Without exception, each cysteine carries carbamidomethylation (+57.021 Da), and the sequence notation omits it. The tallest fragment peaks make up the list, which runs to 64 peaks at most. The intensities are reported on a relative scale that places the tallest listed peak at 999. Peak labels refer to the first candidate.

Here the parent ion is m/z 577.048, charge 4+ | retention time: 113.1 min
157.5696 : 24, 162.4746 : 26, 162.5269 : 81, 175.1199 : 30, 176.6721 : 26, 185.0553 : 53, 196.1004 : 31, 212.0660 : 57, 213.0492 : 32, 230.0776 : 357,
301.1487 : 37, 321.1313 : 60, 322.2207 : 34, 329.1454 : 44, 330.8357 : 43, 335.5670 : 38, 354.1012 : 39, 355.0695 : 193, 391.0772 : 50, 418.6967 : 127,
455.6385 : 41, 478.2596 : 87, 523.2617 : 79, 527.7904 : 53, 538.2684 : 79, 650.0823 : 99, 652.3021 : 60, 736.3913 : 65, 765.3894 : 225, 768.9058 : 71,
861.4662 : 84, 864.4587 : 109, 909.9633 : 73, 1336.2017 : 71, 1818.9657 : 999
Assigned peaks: 175.1199 = y1+ +R | 523.2617 = y5+ | 652.3021 = y6+ +E | 765.3894 = y7+ +L | 864.4587 = y8+ +V | 861.4662 = y17++ | 1818.9657 = y18+ +P | 230.0776 = b2+ +DN | 329.1454 = b3+ +V | 212.0660 = b2-H2O+ | 213.0492 = b2-NH3+ | 301.1487 = a3+
Candidates:
* DNVASPGGATIHALHVLESGGFR, probability 90%
PTMs: none | Chemical formula: C100H157N31O32 | Calculated mass: 2304.1611 Da | Intensity explained: 59% | Bonds covered: 9 of 22 | Residues whose order the peaks leave open: D1-N2, A4-S5, G7-H15, S19-F22

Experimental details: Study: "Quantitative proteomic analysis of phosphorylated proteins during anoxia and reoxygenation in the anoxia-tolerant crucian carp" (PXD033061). Taxon: Carassius carassius. The sample: material: brain; extract: phosphopeptides (TiO2 enrichment). Protease used: trypsin. For these measurements the instrument was Q Exactive.